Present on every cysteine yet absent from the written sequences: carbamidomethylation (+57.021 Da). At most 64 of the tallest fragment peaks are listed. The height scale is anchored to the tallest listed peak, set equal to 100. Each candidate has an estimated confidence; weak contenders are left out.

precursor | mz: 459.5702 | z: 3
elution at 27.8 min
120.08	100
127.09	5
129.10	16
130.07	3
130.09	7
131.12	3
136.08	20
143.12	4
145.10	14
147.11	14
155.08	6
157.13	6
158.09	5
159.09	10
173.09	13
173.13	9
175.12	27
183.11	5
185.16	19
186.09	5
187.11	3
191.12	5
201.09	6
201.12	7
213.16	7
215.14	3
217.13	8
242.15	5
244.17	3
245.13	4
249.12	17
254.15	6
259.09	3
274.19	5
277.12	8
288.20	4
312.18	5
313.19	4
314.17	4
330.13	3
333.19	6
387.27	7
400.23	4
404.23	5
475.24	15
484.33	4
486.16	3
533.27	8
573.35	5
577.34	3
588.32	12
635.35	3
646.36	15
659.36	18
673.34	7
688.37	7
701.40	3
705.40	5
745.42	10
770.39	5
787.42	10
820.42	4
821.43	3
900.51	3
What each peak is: 175.12 -> y1 +R, 312.18 -> y2 +H, 475.24 -> y3 +Y, 588.32 -> y4 +I, 659.36 -> y5 +A, 787.42 -> y6 +Q, 900.51 -> y7 +L, 277.12 -> b2 +FE, 158.09 -> y1-NH3, 770.39 -> y6-NH3, 249.12 -> a2, 173.09 -> int EA-CO, 201.09 -> int EA, 242.15 -> int LQ, 259.09 -> int EE, 313.19 -> int ALQ, 314.17 -> int EAL, 330.13 -> int EEA, 120.08 -> immonium F, 136.08 -> immonium Y
ID: FEEALQAIYHR 99%
Modified residues: none; Precursor error: +0.2 ppm; From protein: Unconventional myosin-Id (MYO1D, A0A8V0ZQP1); Organism: Gallus gallus; Precursor neutral mass: 1375.689 Da; Order not fixed by the main ion series: F1-E2, E3-A4

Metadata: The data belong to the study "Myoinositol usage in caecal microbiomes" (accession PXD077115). The sample was sourced from Gallus gallus. Conditions of this sample: material: enrichment culture cell pellet from caecal digesta; treatment: 13C-labelled myo-inositol, 1 mM; dose: 1 mM; time: 8 hour incubation; medium: anaerobic minimal medium, 39 °C. Enzyme used for proteolysis: trypsin. Instrument used: Q Exactive HF. Fragmentation used: HCD.